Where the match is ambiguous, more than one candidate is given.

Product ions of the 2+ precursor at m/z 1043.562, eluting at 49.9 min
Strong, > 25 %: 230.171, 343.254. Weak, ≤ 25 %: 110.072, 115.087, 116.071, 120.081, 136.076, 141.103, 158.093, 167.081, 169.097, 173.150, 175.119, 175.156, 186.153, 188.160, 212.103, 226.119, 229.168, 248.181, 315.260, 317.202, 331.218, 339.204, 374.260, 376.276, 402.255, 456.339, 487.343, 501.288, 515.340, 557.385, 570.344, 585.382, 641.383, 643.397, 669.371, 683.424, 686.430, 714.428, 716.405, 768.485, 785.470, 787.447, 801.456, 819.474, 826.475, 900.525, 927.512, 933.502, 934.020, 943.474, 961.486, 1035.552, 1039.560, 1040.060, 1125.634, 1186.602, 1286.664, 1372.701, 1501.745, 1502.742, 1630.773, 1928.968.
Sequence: [TMT6plex]-LIEESC[Carbamidomethyl]PQLANSVQIR 0.99
PTMs: a TMT 6/10/11-plex tag on the N-terminus and carbamidomethylation on C6
Molecular formula: C86[13C]4H153N24[15N]O29S
Matched intensity: 54%
Species: Mus musculus
Stretches of unproven order: P7-Q8, N11-I15
Ion assignments: y1-17 = 158.093; y1 = 175.119; tag ion = 230.171; a1 = 315.260; internal PQL = 339.204; b1 = 343.254; b2 = 456.339; a3 = 557.385; b3 = 585.382; a4 = 686.430; b4 = 714.428; y6 = 716.405; y7 = 787.447; b5 = 801.456; y8 = 900.525; b6-18 = 943.474; b6 = 961.486; y10 = 1125.634; b8 = 1186.602; y12 = 1372.701; y13 = 1501.745; y14 = 1630.773

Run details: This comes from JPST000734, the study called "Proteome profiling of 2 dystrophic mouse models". Derived from Mus musculus. The digest was prepared with trypsin. Setup: Q Exactive, HCD.